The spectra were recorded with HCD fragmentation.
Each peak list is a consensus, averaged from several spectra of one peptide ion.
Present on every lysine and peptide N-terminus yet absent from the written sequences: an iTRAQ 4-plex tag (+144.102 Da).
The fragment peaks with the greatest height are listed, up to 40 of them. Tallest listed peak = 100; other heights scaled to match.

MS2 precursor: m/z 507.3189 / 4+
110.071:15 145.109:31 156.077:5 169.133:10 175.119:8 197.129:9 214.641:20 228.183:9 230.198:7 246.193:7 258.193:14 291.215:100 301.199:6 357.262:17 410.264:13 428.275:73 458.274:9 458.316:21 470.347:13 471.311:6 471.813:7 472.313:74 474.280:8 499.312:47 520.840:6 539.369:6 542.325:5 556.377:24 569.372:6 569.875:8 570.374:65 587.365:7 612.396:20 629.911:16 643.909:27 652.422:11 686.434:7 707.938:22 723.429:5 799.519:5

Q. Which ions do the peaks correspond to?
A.
* 291.215 = y1
* 428.275 = y2
* 214.641 = y2²⁺
* 499.312 = y3
* 612.396 = y4
* 542.325 = y8²⁺
* 258.193 = b1
* 357.262 = b2
* 470.347 = b3
* 472.313 = b6²⁺
* 520.840 = b7²⁺
* 570.374 = b8²⁺
* 643.909 = b9²⁺
* 707.938 = b10²⁺
* 410.264 = y2-H2O
* 723.429 = y5-NH3
* 539.369 = b4-H2O
* 230.198 = a1
* 169.133 = PV-CO internal
* 197.129 = PV internal
* 474.280 = SNK internal
* 587.365 = ISNK internal
* 110.071 = H immonium
* 145.109 = tag ion

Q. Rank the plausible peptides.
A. LVISNKPVFQLAHK [high]

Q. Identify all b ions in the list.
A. b1, b2, b3, b6, b7, b8, b9 and b10.

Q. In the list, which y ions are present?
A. y1, y2, y3, y4 and y8.

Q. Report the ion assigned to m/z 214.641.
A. The peak at m/z 214.641 is the ion y2²⁺, which here means the last 2 residues (HK), charge 2+.